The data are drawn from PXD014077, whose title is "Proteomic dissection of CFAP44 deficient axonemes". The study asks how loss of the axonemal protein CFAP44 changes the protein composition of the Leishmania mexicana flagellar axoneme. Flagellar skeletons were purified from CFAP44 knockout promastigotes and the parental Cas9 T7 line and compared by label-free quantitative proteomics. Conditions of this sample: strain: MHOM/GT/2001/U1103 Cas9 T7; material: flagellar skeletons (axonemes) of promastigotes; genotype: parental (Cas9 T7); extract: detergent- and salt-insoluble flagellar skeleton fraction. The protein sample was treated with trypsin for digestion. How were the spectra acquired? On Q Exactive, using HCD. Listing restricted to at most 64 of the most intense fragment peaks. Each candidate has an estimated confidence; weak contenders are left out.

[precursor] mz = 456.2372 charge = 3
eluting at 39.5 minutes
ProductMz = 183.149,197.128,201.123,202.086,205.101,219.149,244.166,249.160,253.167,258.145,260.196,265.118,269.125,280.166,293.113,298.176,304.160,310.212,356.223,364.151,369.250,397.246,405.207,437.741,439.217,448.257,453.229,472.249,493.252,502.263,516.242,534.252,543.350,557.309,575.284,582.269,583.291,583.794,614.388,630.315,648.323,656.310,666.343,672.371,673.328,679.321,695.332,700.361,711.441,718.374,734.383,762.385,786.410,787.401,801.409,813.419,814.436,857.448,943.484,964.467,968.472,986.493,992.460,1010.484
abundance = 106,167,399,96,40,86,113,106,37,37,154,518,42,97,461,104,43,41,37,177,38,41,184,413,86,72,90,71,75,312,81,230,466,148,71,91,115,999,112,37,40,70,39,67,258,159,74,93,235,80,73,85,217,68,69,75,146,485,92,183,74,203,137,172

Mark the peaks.
y2 = 304.160, y3 = 405.207, y4 = 534.252, y7²⁺ = 437.741, y8²⁺ = 502.263, y9²⁺ = 583.794, b2 = 201.123, y4-H2O = 516.242, y5-NH3 = 673.328, y6-NH3 = 786.410, y7-NH3 = 857.448, y8-NH3 = 986.493, y8-H2O²⁺ = 493.252, y9-NH3²⁺ = 575.284, YE-CO internal = 265.118, YE internal = 293.113, YEA internal = 364.151

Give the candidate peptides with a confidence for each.
* SLYEALRETER (confidence 0.99)